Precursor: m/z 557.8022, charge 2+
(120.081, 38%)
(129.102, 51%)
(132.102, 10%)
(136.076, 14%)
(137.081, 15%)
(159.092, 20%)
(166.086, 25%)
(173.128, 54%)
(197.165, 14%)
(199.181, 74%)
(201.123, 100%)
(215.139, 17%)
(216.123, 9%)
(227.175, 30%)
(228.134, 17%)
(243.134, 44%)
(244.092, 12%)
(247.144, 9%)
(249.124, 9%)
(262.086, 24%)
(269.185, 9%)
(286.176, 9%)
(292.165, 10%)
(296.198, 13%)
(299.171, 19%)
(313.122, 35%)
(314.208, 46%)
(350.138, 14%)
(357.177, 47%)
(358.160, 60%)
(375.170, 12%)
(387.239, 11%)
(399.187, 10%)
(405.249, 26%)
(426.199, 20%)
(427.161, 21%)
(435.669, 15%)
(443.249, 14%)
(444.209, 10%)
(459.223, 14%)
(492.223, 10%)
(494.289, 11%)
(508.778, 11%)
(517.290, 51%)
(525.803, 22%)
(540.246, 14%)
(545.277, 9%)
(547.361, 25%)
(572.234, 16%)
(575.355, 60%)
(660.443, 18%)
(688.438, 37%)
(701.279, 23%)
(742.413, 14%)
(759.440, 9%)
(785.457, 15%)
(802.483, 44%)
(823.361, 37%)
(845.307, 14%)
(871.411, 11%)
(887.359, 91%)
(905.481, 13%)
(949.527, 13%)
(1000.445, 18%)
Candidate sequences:
1. KYLGIINM(ox)F	0.99
Modified residues: oxidation on M8
Molecular formula: C53H83N11O13S
Theoretical neutral mass: 1113.5893 Da
Mass error: +0.5 ppm
Share of listed intensity explained: 28%
Backbone bonds with an ion: 6 of 8
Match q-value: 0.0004
Protein's organism: Homo sapiens
Observed mass: 1113.590 Da
Order taken from the database: K1-Y2, G4-I5
Matched peaks: b5 at 575.355 | b7 at 802.483 | imm F at 120.081 | b6 at 688.438 | y2 at 313.122 | b3 at 405.249 | y1 at 166.086 | a5 at 547.361 | precursor-CH4SO++ at 525.803 | y3 at 427.161 | a6 at 660.443 | b7-NH3 at 785.457 | imm Y at 136.076 | y4 at 540.246 | int(INM(ox)) at 375.170 | b3-H2O at 387.239 | b2 at 292.165 | y2-CH4SO at 249.124 | y7-CH4SO at 759.440

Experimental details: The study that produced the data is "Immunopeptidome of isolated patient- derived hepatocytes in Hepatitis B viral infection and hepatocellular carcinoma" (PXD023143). Derived from Homo sapiens. Sample conditions: extract: HLA-I bound peptides (immunoprecipitation). Proteolytic digestion was not part of the sample preparation. Tandem mass spectra were obtained on Orbitrap Fusion Lumos by means of HCD fragmentation.